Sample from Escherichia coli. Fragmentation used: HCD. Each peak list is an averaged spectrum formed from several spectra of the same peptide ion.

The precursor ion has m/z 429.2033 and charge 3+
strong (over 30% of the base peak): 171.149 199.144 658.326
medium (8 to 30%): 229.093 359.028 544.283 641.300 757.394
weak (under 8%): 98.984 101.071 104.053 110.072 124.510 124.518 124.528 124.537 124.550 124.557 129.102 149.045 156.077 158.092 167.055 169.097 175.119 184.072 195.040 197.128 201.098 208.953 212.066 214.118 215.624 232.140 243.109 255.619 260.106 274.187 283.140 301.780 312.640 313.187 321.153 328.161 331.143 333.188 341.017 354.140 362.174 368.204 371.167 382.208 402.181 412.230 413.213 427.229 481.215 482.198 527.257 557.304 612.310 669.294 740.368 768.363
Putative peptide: MQAASGQLQQSH (fairly confident)
Modifications: none; Molecular formula: C51H84N18O19S; Intensity explained: 11%
What each peak is: 101.071 (imm. Q) | 104.053 (imm. M) | 110.072 (imm. H) | 156.077 (y1) | 243.109 (y2) | 260.106 (b2) | 331.143 (b3) | 354.140 (y3-NH3) | 362.174 (y6-NH3++) | 371.167 (y3) | 402.181 (b4) | 481.215 (y4-H2O) | 482.198 (y4-NH3) | 612.310 (y5) | 740.368 (y6)